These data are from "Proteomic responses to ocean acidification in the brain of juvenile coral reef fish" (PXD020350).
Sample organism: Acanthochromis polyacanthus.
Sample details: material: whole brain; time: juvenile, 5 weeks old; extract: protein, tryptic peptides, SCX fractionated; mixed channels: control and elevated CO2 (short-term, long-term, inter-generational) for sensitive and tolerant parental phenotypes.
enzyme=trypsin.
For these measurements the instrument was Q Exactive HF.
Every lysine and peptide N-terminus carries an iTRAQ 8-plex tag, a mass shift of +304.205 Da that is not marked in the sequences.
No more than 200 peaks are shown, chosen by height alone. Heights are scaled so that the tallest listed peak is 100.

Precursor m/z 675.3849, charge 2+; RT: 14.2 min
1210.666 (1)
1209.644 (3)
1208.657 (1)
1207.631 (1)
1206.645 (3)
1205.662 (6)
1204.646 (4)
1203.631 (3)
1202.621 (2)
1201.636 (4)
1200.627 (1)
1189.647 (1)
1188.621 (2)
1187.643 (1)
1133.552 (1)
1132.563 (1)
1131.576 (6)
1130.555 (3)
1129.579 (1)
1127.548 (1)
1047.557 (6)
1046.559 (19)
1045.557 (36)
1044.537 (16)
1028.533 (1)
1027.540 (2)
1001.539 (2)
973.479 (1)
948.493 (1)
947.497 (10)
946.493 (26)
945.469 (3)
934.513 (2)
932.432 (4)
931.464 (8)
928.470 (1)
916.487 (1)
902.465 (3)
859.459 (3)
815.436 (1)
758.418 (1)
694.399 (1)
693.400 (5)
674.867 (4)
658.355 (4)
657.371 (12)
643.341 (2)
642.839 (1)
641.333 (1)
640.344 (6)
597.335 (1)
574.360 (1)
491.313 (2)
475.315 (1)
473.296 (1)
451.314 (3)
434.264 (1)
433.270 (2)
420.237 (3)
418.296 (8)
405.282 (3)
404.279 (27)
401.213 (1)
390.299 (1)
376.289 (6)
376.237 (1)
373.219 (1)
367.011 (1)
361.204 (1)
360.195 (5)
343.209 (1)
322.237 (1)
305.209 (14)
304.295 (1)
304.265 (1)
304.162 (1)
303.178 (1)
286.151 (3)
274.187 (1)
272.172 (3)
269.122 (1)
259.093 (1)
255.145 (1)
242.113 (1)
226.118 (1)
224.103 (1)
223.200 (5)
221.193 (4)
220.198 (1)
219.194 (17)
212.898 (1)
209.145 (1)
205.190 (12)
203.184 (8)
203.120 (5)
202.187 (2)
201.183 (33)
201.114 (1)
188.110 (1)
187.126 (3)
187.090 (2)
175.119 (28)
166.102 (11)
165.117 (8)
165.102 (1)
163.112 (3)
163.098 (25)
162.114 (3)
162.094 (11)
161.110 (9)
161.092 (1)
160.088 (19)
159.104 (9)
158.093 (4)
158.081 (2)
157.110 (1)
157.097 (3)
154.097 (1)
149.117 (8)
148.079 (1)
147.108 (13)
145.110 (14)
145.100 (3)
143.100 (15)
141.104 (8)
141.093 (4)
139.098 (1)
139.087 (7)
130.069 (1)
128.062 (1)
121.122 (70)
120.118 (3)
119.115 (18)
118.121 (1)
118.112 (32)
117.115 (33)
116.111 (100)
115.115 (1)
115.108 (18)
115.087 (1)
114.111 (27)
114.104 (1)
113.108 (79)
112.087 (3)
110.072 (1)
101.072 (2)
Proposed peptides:
#1 VSTTPGSLQR, probability 99%
PTMs: only the fixed ones
Calculated monoisotopic mass: 1348.7617 Da
Intensity explained: 52%
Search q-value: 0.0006
Protein match: Cytoplasmic linker associated protein 1a (A0A3Q1GJD6)
Taxon: Acanthochromis polyacanthus
Stretches of unproven order: P5-S7
Peaks accounted for: imm(Q) 101.07; imm(R-NH3) 112.09; reporter ion 113.11; reporter ion 114.10; reporter ion 114.11; reporter ion 115.11; reporter ion 115.12; reporter ion 116.11; reporter ion 117.12; reporter ion 118.11; reporter ion 118.12; reporter ion 119.12; reporter ion 120.12; reporter ion 121.12; y1-H2O 157.11; y1-NH3 158.09; y1 175.12; PGS-H2O internal 224.10; PGS internal 242.11; y2-NH3 286.15; y2 303.18; a1 376.29; b1 404.28; b1 isotope 405.28; b2-H2O 473.30; b2 491.31; b3-H2O 574.36; y6-NH3 640.34; y6 657.37; b4 693.40; b4 isotope 694.40; y7 758.42; y8 859.46; y9-H2O 928.47; b7 934.51; y9 946.49; y9 isotope 947.50; y9 2nd isotope 948.49